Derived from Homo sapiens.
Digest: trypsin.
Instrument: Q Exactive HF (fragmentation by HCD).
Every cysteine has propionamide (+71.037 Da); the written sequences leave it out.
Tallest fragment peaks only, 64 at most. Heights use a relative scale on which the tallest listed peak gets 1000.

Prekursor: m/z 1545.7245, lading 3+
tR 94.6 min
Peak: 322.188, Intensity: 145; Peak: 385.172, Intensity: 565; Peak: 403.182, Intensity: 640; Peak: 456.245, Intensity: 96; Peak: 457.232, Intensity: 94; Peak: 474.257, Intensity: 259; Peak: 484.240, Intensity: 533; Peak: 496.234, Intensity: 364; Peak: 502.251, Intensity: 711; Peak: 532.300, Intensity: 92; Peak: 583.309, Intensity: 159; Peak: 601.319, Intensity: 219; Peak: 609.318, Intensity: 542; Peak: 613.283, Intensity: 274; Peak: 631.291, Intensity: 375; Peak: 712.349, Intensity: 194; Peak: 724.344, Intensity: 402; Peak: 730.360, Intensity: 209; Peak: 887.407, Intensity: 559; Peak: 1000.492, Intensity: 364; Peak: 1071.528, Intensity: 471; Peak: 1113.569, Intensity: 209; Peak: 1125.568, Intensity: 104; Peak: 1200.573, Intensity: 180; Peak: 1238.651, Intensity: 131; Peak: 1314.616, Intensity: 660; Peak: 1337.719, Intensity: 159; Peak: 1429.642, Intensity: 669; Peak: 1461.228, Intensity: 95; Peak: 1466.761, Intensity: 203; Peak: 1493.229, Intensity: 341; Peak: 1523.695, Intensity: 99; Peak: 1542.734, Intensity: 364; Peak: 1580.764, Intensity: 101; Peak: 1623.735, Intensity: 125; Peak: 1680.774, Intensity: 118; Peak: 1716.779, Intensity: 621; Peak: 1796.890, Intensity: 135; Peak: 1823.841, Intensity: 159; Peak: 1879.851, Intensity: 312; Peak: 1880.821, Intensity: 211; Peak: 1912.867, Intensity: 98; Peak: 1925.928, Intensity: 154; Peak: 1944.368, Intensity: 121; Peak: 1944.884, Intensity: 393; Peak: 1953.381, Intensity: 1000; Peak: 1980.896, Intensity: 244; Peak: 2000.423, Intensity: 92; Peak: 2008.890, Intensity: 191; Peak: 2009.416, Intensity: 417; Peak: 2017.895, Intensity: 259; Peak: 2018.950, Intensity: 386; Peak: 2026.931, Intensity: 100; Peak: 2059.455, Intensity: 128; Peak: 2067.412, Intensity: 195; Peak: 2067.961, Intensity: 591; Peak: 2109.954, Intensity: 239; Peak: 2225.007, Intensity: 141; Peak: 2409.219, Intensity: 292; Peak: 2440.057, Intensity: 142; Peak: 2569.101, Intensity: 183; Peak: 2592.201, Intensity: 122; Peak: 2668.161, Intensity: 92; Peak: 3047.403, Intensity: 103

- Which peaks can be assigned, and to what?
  {"y2": 322.188, "b4-H2O": 385.172, "b4": 403.182, "int LVEN": 456.245, "a5": 474.257, "b5-H2O": 484.240, "y3": 496.234, "b5": 502.251, "b6-H2O": 583.309, "b6": 601.319, "y4": 609.318, "b7-H2O": 712.349, "y5": 724.344, "b7": 730.360, "y6": 887.407, "y7": 1000.492, "y8": 1071.528, "y9": 1200.573, "y10": 1314.616, "y11": 1429.642, "y24++": 1523.695, "y12": 1542.734, "y26++": 1623.735, "y13": 1716.779, "y14": 1879.851, "y32-NH3++": 1944.884, "y32++": 1953.381, "y15": 1980.896, "y33-NH3++": 2009.416, "y16": 2109.954, "y37++": 2225.007, "y19": 2440.057, "y20": 2569.101, "y21": 2668.161}

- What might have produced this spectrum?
  VSDTVVEPYNATLSIHQLVENTDETYCIDNEALYDICFR
Estimated probability: 99%
Not ruled out: -

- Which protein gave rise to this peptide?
  Tubulin beta-3 chain (TUBB3, Q13509), residues 175 to 213.

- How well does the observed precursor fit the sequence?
  Theoretical m/z 1545.7229; mass error +1.0 ppm.

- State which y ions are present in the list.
  y2, y3, y4, y5, y6, y7, y8, y9, y10, y11, y12, y13, y14, y15, y16, y19, y20, y21, y24, y26, y32 and y37.

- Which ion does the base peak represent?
  m/z 1953.381: y32++, the last 32 residues (PYNATLSIHQLVENTDETYCIDNEALYDICFR), charge 2+.